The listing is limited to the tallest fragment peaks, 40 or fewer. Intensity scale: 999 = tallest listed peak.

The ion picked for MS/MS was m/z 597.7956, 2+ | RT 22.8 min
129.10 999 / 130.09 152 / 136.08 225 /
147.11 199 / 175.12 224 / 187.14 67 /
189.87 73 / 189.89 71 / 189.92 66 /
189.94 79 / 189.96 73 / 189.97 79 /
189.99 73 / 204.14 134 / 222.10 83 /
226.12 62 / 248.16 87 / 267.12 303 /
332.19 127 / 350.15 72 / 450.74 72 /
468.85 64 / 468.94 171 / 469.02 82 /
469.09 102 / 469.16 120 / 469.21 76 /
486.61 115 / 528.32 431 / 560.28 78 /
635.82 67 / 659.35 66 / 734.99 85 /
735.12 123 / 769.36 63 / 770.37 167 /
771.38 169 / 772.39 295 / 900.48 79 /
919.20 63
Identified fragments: 147.11 [y1 +K], 204.14 [y2 +G], 332.19 [y3 +Q], 528.32 [y5 +PV], 772.39 [y7 +ED], 900.48 [y8 +K], 450.74 [y8(2+)], 129.10 [y1-18], 130.09 [y1-17], 267.12 [a2], 136.08 [imm Y]
Best hit: MYKEDPVQGK
How sure: confident, 99%
Mods: none; Molecular formula: C52H83N13O17S; Calculated monoisotopic mass: 1193.5751 Da; Precursor error: +1.3 ppm; Backbone bonds with an ion: 6 of 9; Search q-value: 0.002; From protein: Chromatin remodeling regulator CECR2 (CECR2, Q9BXF3); Location: 164-173; Neutral mass: 1193.577 Da

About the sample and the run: Species of origin: Homo sapiens. Streptavidin then S-protein tandem affinity purification from NETN lysates; SDS-PAGE, Coomassie bands excised, in-gel trypsin digestion; nano RP-HPLC 5-35% acetonitrile gradient; Q Exactive HF positive mode DDA; Mascot search. Sample details: strain: HEK293T; material: cells; genotype: SFB tag knock-in at endogenous RIF1 N-terminus; treatment: bait: SFB-RIF1; extract: chromatin fraction, tandem affinity purification. The digest was prepared with trypsin. MS2 spectra: HCD, acquired on Q Exactive HF.